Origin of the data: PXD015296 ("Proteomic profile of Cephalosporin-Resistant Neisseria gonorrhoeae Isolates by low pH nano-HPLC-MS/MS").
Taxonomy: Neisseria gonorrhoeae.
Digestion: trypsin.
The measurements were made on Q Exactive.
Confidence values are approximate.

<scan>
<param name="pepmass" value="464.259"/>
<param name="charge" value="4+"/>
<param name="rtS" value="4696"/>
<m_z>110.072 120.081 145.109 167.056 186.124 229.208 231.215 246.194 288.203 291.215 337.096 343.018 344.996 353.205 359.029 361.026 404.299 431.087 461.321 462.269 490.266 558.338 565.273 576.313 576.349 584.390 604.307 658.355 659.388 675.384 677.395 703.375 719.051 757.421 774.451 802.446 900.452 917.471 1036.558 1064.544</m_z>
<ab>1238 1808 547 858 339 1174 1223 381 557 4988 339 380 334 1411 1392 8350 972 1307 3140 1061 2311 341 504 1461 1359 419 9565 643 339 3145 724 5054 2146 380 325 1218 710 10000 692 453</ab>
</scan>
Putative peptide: (+144.10)-AHHNVVDFLTDGLK(+144.10) (99%)
Mods: an iTRAQ 4-plex tag on the N-terminus and an iTRAQ 4-plex tag on K14 | Elemental formula: C78[13C]6H132N22[15N]2O23 | Theoretical neutral mass: 1853.0039 Da | Cleavages seen: 12 of 13 | Source protein: Glutamine--fructose-6-phosphate aminotransferase [isomerizing] (glmS, Q5F584) | Protein positions: 10-23 | Species: Neisseria gonorrhoeae | Precursor neutral mass: 1853.007 Da
Assigned peaks: immonium H at 110.072, immonium F at 120.081, intact tag at 145.109, y1+ at 291.215, b2+ at 353.205, y2+ at 404.299, y3+ at 461.321, a3+ at 462.269, b3+ at 490.266, y4-H2O+ at 558.338, a4+ at 576.313, y4+ at 576.349, b4+ at 604.307, y5-H2O+ at 659.388, a5+ at 675.384, y5+ at 677.395, b5+ at 703.375, a6+ at 774.451, b6+ at 802.446, b7-NH3+ at 900.452, b7+ at 917.471, b8+ at 1064.544